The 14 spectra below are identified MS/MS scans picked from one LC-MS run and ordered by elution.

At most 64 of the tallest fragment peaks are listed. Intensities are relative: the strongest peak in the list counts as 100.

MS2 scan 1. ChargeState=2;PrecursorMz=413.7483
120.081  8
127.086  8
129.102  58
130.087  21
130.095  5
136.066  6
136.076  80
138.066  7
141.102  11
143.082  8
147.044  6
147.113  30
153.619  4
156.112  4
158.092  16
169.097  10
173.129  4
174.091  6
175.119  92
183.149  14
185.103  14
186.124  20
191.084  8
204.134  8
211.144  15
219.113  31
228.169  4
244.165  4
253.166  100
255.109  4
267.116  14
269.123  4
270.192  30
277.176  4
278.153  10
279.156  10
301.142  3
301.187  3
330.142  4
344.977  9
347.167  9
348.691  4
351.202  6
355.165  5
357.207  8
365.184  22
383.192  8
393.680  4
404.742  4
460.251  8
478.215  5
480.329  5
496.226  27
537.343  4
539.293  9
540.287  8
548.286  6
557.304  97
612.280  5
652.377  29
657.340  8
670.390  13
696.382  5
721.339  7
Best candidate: IRPLGDR
Probability: 0.99
PTMs: none
Calculated monoisotopic mass: 825.4821 Da
Bonds covered: 5 of 6
Measured neutral mass: 825.482 Da
Fragment ions: b(2)-NH3 = 253.17; y(5) = 557.30; y(1) = 175.12; b(2) = 270.19; b(6) = 652.38; y(1)-NH3 = 158.09; internal PL = 211.14; internal PL-CO = 183.15; y(5)^2 = 279.16; y(3) = 347.17; y(5)-H2O = 539.29; internal PLGD = 383.19; y(4) = 460.25; y(6)^2 = 357.21; b(4) = 480.33; y(6)-NH3 = 696.38; y(3)-NH3 = 330.14; y(6)-NH3^2 = 348.69; parent-H2O^2 = 404.74

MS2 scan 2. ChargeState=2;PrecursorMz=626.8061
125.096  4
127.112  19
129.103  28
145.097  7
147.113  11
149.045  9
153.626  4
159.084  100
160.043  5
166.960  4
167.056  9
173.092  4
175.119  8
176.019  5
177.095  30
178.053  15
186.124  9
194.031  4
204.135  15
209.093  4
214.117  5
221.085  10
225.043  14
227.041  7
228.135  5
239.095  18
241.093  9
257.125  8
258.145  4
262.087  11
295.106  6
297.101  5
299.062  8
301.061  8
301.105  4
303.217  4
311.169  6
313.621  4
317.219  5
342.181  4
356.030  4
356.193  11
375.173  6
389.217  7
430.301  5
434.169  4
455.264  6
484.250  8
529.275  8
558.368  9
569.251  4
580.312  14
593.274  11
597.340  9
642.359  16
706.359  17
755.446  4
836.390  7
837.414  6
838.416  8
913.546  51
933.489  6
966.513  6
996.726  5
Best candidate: TAM(ox)NILGM(ox)NAGK
Probability: 0.90
PTMs: oxidation on M3 and oxidation on M8
Calculated monoisotopic mass: 1251.5951 Da
Bonds covered: 8 of 11
Measured neutral mass: 1251.598 Da
Fragment ions: y(1)-H2O = 129.10; y(7) = 706.36; y(7)-CH4SO = 642.36; y(2) = 204.14; y(1) = 147.11; y(6) = 593.27; y(2)-H2O = 186.12; y(6)-CH4SO = 529.28; y(4) = 389.22; a(2) = 145.10; y(9) = 933.49; b(4) = 434.17; b(2) = 173.09; y(8)-CH4SO = 755.45; y(3)-NH3 = 258.15

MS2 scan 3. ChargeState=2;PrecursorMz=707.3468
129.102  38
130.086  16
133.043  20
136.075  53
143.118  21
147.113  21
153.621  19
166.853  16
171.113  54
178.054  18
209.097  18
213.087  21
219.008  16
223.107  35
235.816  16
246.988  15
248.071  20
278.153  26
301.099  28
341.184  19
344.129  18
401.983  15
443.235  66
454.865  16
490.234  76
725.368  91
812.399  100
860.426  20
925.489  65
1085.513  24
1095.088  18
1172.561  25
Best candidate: VAASC(cam)ISPANPGNR
Probability: 0.99
PTMs: carbamidomethylation on C5
Calculated monoisotopic mass: 1412.6830 Da
Bonds covered: 6 of 13
Measured neutral mass: 1412.679 Da
Fragment ions: y(8) = 812.40; y(7) = 725.37; y(4) = 443.24; y(9) = 925.49; b(2) = 171.11; y(10) = 1085.51; a(2) = 143.12; internal SC(cam) = 248.07; imm(C(cam)) = 133.04

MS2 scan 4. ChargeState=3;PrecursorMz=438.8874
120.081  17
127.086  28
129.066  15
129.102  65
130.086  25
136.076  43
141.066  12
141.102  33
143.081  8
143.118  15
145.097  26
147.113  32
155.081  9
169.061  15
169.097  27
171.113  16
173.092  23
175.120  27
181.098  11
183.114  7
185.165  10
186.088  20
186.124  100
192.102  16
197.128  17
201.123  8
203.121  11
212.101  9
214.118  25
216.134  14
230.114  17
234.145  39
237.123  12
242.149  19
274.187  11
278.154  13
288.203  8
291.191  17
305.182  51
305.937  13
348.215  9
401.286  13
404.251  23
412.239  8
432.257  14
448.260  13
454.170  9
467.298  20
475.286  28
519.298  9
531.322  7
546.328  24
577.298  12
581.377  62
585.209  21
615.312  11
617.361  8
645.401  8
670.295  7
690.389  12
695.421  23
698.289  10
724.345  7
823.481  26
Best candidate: MNHSDLAAAVASK
Probability: 0.99
PTMs: none
Calculated monoisotopic mass: 1313.6398 Da
Bonds covered: 8 of 12
Measured neutral mass: 1313.640 Da
Fragment ions: y(1)-H2O = 129.10; y(3) = 305.18; y(2) = 234.15; y(1) = 147.11; y(5) = 475.29; internal AAA = 214.12; y(1)-NH3 = 130.09; y(6) = 546.33; y(4) = 404.25; b(5) = 585.21; internal AAV = 242.15; y(2)-H2O = 216.13; b(6) = 698.29; internal NHSD = 454.17; y(7) = 617.36; a(6) = 670.30

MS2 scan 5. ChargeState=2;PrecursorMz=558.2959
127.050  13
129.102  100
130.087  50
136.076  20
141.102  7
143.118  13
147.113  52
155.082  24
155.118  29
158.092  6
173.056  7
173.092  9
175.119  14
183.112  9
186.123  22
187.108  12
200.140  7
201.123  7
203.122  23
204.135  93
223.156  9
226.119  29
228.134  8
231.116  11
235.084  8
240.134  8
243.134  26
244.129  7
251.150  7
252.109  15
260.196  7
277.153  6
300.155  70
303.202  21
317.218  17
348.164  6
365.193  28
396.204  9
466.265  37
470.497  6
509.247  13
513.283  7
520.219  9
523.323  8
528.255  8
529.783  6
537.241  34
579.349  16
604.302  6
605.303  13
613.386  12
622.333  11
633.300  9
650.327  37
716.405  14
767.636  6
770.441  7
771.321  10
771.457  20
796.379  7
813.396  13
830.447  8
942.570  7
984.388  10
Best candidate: GDLNHIYVGK
Probability: 0.99
PTMs: none
Calculated monoisotopic mass: 1114.5771 Da
Bonds covered: 9 of 9
Measured neutral mass: 1114.577 Da
Fragment ions: y(1)-H2O = 129.10; y(2) = 204.14; y(1) = 147.11; y(1)-NH3 = 130.09; b(6) = 650.33; y(4) = 466.27; b(5) = 537.24; internal LNH = 365.19; y(2)-H2O = 186.12; y(3) = 303.20; imm(Y) = 136.08; y(5) = 579.35; y(6) = 716.41; b(7) = 813.40; a(5) = 509.25; y(2)-NH3 = 187.11; a(6) = 622.33; b(6)-NH3 = 633.30; b(5)-NH3 = 520.22; y(7) = 830.45; internal NHIY = 528.26; b(2) = 173.06; internal HIYV = 513.28; y(9)^2 = 529.78

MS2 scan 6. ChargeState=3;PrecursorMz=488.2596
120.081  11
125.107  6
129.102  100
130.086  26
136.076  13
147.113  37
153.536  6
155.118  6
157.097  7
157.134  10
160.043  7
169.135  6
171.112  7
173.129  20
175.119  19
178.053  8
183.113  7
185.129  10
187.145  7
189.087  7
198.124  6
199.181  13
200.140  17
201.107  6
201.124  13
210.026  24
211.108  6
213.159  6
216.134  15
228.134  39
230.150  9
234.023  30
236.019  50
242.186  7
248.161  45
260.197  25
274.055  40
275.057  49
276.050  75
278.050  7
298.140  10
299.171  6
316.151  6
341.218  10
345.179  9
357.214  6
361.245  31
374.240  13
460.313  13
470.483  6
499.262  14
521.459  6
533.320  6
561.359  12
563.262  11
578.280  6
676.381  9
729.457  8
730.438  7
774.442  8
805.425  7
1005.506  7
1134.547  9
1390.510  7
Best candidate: LSKEEAEDTVITK
Probability: 0.99
PTMs: none
Calculated monoisotopic mass: 1461.7563 Da
Bonds covered: 10 of 12
Measured neutral mass: 1461.757 Da
Fragment ions: y(1)-H2O = 129.10; y(2) = 248.16; y(1) = 147.11; y(3) = 361.25; y(1)-NH3 = 130.09; a(2) = 173.13; b(2) = 201.12; y(4) = 460.31; y(5) = 561.36; internal DTV-H2O = 298.14; internal SKE = 345.18; y(6) = 676.38; y(2)-H2O = 230.15; y(10) = 1134.55; b(2)-H2O = 183.11; y(9) = 1005.51; y(7) = 805.43; internal DTV = 316.15

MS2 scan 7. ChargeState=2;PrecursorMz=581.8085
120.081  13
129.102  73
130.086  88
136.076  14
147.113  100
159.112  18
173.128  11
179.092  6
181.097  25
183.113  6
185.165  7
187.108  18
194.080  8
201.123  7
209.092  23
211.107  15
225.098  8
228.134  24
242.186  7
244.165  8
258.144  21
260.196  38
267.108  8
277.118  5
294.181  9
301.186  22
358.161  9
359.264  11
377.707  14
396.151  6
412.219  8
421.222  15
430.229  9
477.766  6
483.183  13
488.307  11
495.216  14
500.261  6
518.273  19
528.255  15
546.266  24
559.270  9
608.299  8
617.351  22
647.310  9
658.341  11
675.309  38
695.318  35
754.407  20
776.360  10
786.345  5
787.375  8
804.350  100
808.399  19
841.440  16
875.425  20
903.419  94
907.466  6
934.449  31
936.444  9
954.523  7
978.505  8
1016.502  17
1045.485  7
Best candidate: (pyro)-QPLSHEEVIK
Probability: 0.99
PTMs: cyclisation to pyroglutamate on the N-terminus
Calculated monoisotopic mass: 1161.6030 Da
Bonds covered: 8 of 9
Measured neutral mass: 1161.602 Da
Fragment ions: b(7) = 804.35; y(1) = 147.11; b(8) = 903.42; y(1)-NH3 = 130.09; y(1)-H2O = 129.10; b(6) = 675.31; y(2) = 260.20; a(2) = 181.10; b(5) = 546.27; b(2) = 209.09; y(5) = 617.35; y(6) = 754.41; a(8) = 875.43; a(5) = 518.27; b(9) = 1016.50; y(7) = 841.44; y(7)^2 = 421.22; b(5)-H2O = 528.26; y(6)^2 = 377.71; internal HEEV = 495.22; internal SHEE = 483.18; y(4) = 488.31; y(3) = 359.26; internal LS-CO = 173.13; a(7) = 776.36; a(6) = 647.31; a(3) = 294.18; internal EEV = 358.16; internal SH = 225.10; internal HE = 267.11; y(7)-H2O^2 = 412.22; y(2)-H2O = 242.19; internal LS = 201.12; y(8) = 954.52; y(8)^2 = 477.77; internal HEE = 396.15; internal LS-H2O = 183.11; b(7)-H2O = 786.35

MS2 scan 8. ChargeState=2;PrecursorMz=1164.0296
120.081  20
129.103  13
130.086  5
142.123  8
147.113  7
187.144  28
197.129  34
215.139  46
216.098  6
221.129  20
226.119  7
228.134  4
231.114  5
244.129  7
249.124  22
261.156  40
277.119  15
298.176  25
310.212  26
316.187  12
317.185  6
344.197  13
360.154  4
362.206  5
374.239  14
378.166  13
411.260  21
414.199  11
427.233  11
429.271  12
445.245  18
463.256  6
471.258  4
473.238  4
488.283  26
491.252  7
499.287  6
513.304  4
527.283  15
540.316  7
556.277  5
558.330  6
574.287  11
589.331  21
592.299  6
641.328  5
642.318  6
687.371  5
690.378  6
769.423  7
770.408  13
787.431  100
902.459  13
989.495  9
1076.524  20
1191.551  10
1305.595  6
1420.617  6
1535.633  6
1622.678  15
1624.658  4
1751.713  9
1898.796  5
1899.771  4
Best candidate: ITLTFESDDNDSSDPTTNINK
Probability: 0.99
PTMs: none
Calculated monoisotopic mass: 2326.0448 Da
Bonds covered: 17 of 20
Measured neutral mass: 2326.045 Da
Fragment ions: y(7) = 787.43; b(2) = 215.14; y(2) = 261.16; b(2)-H2O = 197.13; a(2) = 187.14; b(3)-H2O = 310.21; y(4) = 488.28; internal TLT-H2O = 298.18; internal TF = 249.12; b(4)-H2O = 411.26; y(5) = 589.33; internal TF-CO = 221.13; imm(F) = 120.08; y(10) = 1076.52; internal PTTNI = 527.28; internal FE = 277.12; y(15) = 1622.68; y(3) = 374.24; y(1)-H2O = 129.10; internal LTF-H2O = 344.20; y(7)-NH3 = 770.41; internal TFE = 378.17; y(8) = 902.46; b(4) = 429.27; internal TLT = 316.19; internal PTTN = 414.20; y(11) = 1191.55; y(16) = 1751.71; y(9) = 989.50; y(2)-NH3 = 244.13; y(1) = 147.11; y(7)-H2O = 769.42; internal LTFE = 491.25; internal TLTF = 463.26; y(13) = 1420.62; b(5)-H2O = 558.33; y(12) = 1305.60; internal TN = 216.10; y(6) = 690.38; b(6)-H2O = 687.37; y(17) = 1898.80; y(1)-NH3 = 130.09; internal TF-H2O = 231.11; internal LTF = 362.21; internal PTTNIN = 641.33; internal NI = 228.13; y(4)-NH3 = 471.26; internal TFE-H2O = 360.15

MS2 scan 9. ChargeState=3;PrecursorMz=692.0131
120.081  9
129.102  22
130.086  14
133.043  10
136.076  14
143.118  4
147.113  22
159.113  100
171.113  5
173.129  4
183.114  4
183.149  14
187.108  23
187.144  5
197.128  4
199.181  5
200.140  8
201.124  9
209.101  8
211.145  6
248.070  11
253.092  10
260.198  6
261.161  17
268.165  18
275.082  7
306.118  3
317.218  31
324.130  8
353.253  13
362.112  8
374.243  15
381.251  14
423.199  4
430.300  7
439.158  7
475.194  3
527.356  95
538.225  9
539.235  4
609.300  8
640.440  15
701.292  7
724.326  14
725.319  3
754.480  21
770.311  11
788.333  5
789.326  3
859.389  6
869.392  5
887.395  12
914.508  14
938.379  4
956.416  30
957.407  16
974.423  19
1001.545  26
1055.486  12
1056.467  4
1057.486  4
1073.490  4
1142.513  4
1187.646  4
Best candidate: SVVDAHDYSVSC(cam)NLPIGLK
Probability: 0.99
PTMs: carbamidomethylation on C12
Calculated monoisotopic mass: 2073.0201 Da
Bonds covered: 14 of 18
Measured neutral mass: 2073.017 Da
Fragment ions: y(3)^2 = 159.11; y(5) = 527.36; y(3) = 317.22; b(9)-H2O = 956.42; y(9) = 1001.55; b(2) = 187.11; y(1) = 147.11; y(1)-H2O = 129.10; y(7) = 754.48; b(9) = 974.42; b(3)-H2O = 268.17; y(6) = 640.44; internal LP-CO = 183.15; y(1)-NH3 = 130.09; b(7) = 724.33; imm(Y) = 136.08; y(8) = 914.51; internal LPIG = 381.25; b(10)-H2O = 1055.49; b(8) = 887.40; internal SC(cam) = 248.07; imm(C(cam)) = 133.04; internal HD = 253.09; internal AH = 209.10; internal DAH = 324.13; b(6) = 609.30; internal SC(cam)N = 362.11; internal C(cam)N = 275.08; y(4) = 430.30; internal DAHD = 439.16; a(8) = 859.39; y(2) = 260.20; internal LP = 211.15; internal IG = 171.11; b(11)-H2O = 1142.51; y(11) = 1187.65; internal VDAH = 423.20; b(10) = 1073.49; internal IG-CO = 143.12; internal SC(cam)NL = 475.19

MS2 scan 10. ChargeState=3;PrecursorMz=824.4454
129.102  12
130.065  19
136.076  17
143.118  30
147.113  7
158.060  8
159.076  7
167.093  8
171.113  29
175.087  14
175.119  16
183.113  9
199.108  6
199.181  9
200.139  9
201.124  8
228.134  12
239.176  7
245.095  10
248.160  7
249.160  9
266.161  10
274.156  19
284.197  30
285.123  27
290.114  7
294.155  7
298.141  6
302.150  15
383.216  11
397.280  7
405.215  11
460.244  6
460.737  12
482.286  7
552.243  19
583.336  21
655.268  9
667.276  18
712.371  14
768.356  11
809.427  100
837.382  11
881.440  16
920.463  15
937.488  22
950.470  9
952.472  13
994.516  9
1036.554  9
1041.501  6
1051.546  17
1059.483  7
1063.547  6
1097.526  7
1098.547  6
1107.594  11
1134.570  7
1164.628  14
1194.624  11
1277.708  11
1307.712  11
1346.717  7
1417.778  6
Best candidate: AVIITDSDHVILSAVQPETVAHR
Probability: 0.99
PTMs: none
Calculated monoisotopic mass: 2470.3180 Da
Bonds covered: 16 of 22
Measured neutral mass: 2470.314 Da
Fragment ions: y(7) = 809.43; a(2) = 143.12; b(3) = 284.20; b(2) = 171.11; y(8) = 937.49; y(5) = 583.34; b(10) = 1051.55; y(1) = 175.12; y(8)-NH3 = 920.46; b(11) = 1164.63; y(6) = 712.37; b(9) = 952.47; internal VQ = 228.13; y(8)-NH3^2 = 460.74; y(3) = 383.22; y(11) = 1194.62; y(7)^2 = 405.22; y(10) = 1107.59; y(12) = 1307.71; b(12) = 1277.71; y(9) = 1036.55; internal VQ-CO = 200.14; internal LS-H2O = 183.11; internal LS = 201.12; b(13)-H2O = 1346.72; y(4) = 482.29; b(4) = 397.28; internal SA = 159.08; b(14)-H2O = 1417.78; y(8)-H2O^2 = 460.24

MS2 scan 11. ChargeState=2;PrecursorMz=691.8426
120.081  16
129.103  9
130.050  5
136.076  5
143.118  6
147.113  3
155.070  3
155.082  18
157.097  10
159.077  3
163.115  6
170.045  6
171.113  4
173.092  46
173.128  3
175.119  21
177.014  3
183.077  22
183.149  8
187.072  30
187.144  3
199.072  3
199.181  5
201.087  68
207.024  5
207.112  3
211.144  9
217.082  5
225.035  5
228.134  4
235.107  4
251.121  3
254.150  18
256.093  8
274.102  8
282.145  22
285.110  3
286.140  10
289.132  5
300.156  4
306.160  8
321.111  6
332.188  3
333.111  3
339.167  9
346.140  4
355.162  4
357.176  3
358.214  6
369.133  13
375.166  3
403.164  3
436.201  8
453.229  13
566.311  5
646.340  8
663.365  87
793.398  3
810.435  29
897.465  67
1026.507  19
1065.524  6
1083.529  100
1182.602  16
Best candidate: EAVGESFPIFMR
Probability: 0.99
PTMs: none
Calculated monoisotopic mass: 1381.6700 Da
Bonds covered: 10 of 11
Measured neutral mass: 1381.671 Da
Fragment ions: y(9) = 1083.53; y(5) = 663.37; b(2) = 201.09; y(7) = 897.47; a(2) = 173.09; internal GE = 187.07; y(6) = 810.44; b(3)-H2O = 282.15; b(2)-H2O = 183.08; y(1) = 175.12; y(8) = 1026.51; y(10) = 1182.60; imm(F) = 120.08; y(3) = 453.23; internal VGE = 286.14; internal VG = 157.10; internal VG-CO = 129.10; b(4)-H2O = 339.17; internal PI = 211.14; y(5)-NH3 = 646.34; internal PI-CO = 183.15; internal GES-H2O = 256.09; y(3)-NH3 = 436.20; internal GES = 274.10; y(2) = 306.16; internal AV-CO = 143.12; internal FPI = 358.21; y(9)-H2O = 1065.52; y(4) = 566.31; internal ES = 217.08; y(2)-NH3 = 289.13; internal SF = 235.11; b(3) = 300.16; internal AV = 171.11; internal AVG = 228.13; internal ES-H2O = 199.07; b(4) = 357.18; internal GE-CO = 159.08; internal SF-CO = 207.11

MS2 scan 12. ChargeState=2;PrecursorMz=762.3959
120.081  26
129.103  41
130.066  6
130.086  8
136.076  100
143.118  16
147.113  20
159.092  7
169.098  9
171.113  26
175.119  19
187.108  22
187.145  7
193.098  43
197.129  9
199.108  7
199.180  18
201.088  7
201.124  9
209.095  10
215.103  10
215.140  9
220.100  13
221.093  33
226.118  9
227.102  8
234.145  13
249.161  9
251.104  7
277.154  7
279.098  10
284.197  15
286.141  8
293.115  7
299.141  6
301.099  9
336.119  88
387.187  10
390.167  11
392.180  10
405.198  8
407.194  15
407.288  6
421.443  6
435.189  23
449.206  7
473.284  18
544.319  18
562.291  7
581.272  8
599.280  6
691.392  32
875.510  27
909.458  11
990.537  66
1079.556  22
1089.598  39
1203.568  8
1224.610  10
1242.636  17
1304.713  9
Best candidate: GYDVVDIAFAGGLAR
Probability: 0.99
PTMs: none
Calculated monoisotopic mass: 1522.7780 Da
Bonds covered: 9 of 14
Measured neutral mass: 1522.777 Da
Fragment ions: imm(Y) = 136.08; b(3) = 336.12; y(10) = 990.54; a(2) = 193.10; y(11) = 1089.60; b(2) = 221.09; y(7) = 691.39; y(9) = 875.51; imm(F) = 120.08; internal GL = 171.11; b(4) = 435.19; internal DV-CO = 187.11; y(1) = 175.12; y(5) = 473.28; y(6) = 544.32; internal GL-CO = 143.12; a(4) = 407.19; internal DV = 215.10; internal YD = 279.10; internal YD-CO = 251.10

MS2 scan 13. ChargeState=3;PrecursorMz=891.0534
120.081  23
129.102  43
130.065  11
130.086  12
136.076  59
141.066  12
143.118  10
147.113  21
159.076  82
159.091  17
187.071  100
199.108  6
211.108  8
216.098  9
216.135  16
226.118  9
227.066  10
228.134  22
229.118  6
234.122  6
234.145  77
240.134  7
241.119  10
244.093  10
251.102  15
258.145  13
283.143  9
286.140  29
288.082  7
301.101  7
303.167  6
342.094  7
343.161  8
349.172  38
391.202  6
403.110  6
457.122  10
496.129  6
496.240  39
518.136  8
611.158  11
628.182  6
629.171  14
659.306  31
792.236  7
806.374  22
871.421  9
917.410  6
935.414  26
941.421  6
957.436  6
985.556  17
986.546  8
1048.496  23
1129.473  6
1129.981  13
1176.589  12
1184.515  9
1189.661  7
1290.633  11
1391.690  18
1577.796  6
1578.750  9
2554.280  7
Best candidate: DAVQDDDGDYWTNKLEFYFDSK
Probability: 0.99
PTMs: none
Calculated monoisotopic mass: 2670.1398 Da
Bonds covered: 14 of 21
Measured neutral mass: 2670.138 Da
Fragment ions: b(2) = 187.07; a(2) = 159.08; y(2) = 234.15; imm(Y) = 136.08; y(1)-H2O = 129.10; y(4) = 496.24; y(3) = 349.17; y(5) = 659.31; b(3) = 286.14; y(7) = 935.41; y(8) = 1048.50; imm(F) = 120.08; y(6) = 806.37; internal VQ = 228.13; y(1) = 147.11; y(11) = 1391.69; imm(W) = 159.09; y(2)-H2O = 216.14; a(3) = 258.15; y(18)^2+i = 1129.98; y(9) = 1176.59; y(1)-NH3 = 130.09; y(10) = 1290.63; internal QD = 244.09; internal TN = 216.10; y(19)-H2O^2 = 1184.52; internal VQD = 343.16; internal DDG = 288.08; internal DDDG = 403.11; y(18)^2 = 1129.47; y(7)-H2O = 917.41

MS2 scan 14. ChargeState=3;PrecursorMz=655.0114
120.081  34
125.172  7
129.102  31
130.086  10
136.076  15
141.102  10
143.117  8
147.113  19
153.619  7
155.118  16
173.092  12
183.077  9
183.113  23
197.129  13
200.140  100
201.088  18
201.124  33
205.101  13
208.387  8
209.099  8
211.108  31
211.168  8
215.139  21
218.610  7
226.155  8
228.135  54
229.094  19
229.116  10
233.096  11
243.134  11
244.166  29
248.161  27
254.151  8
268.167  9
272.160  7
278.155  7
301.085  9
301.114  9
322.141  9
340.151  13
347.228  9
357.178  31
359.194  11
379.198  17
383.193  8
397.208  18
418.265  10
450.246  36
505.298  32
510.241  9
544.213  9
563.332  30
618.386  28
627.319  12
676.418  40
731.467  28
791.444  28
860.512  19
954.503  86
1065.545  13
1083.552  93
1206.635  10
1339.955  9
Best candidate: EAITMVVNNMELLSAVTK
Probability: 0.99
PTMs: none
Calculated monoisotopic mass: 1962.0166 Da
Bonds covered: 9 of 17
Measured neutral mass: 1962.012 Da
Fragment ions: y(4)-NH3^2 = 201.12; y(5) = 505.30; y(1)-H2O = 129.10; y(6) = 618.39; y(7) = 731.47; y(2) = 248.16; y(8) = 860.51; y(1) = 147.11; b(2) = 201.09; b(4)-H2O = 397.21; b(6)-H2O = 627.32; a(2) = 173.09; internal SAVT = 359.19; y(4) = 418.27; y(1)-NH3 = 130.09; b(2)-H2O = 183.08; y(3) = 347.23; internal LSA-H2O = 254.15; internal LSA = 272.16
Further peaks fit a co-eluting peptide: NLEYDLIFAGR (2+), giving b(2) = 228.14; b(3) = 357.18; y(4) = 450.25; y(5) = 563.33; y(6) = 676.42; y(7) = 791.44; y(8) = 954.50; y(9) = 1083.55

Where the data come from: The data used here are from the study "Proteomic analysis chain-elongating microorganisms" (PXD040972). Cell pellets lysed by bead beating in TEAB/NaDOC/B-PER, TCA precipitation, reduction, alkylation, trypsin digestion, HLB SPE; nanoLC C18 (EASY-nLC 1200) with Q Exactive Plus Orbitrap, DDA top 10, label-free quantification. Conditions of this sample: organism: Clostridium kluyveri-dominated enrichment culture; material: cell pellet; medium: mineral medium. Digested with trypsin. Tandem mass spectra were obtained by HCD.